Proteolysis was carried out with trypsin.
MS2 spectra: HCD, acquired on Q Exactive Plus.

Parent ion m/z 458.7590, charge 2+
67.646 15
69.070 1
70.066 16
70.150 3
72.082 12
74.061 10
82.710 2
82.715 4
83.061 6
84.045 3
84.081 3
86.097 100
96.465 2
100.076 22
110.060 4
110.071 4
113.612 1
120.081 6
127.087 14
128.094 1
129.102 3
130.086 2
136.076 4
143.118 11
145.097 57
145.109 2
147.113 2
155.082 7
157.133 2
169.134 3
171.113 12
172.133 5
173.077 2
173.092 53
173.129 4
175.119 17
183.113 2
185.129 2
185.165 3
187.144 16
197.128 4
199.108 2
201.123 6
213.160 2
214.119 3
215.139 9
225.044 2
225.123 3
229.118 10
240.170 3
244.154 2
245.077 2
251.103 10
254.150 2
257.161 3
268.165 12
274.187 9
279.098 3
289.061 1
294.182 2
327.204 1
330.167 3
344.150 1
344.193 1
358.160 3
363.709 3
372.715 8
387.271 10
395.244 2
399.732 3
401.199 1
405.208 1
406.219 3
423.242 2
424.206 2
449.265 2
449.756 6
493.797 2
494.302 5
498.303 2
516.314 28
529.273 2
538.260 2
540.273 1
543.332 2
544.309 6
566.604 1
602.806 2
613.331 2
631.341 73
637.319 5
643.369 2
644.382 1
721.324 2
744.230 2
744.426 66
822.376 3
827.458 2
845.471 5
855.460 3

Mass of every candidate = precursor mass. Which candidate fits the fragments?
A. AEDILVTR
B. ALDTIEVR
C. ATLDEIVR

C

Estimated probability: 0.99
Peak annotations:
ion	m/z
imm(V)	72.08
imm(T)	74.06
imm(E-H2O)	84.05
imm(L/I)	86.10
a2	145.10
b2-H2O	155.08
b2	173.09
y1	175.12
int(IV-CO)	185.17
int(TL-CO)	187.14
int(TL-H2O)	197.13
int(LD-CO)	201.12
int(IV)	213.16
int(TL)	215.14
int(LD)	229.12
int(DE)	245.08
y2-NH3	257.16
b3-H2O	268.17
y2	274.19
int(TLD)	330.17
int(LDE)	358.16
y6-H2O(2+)	363.71
y6(2+)	372.72
y3	387.27
b4	401.20
y7(2+)	423.24
p-H2O(2+)	449.76
y4-H2O	498.30
y4	516.31
y5-H2O	613.33
y5	631.34
y6	744.43
y7-H2O	827.46
y7	845.47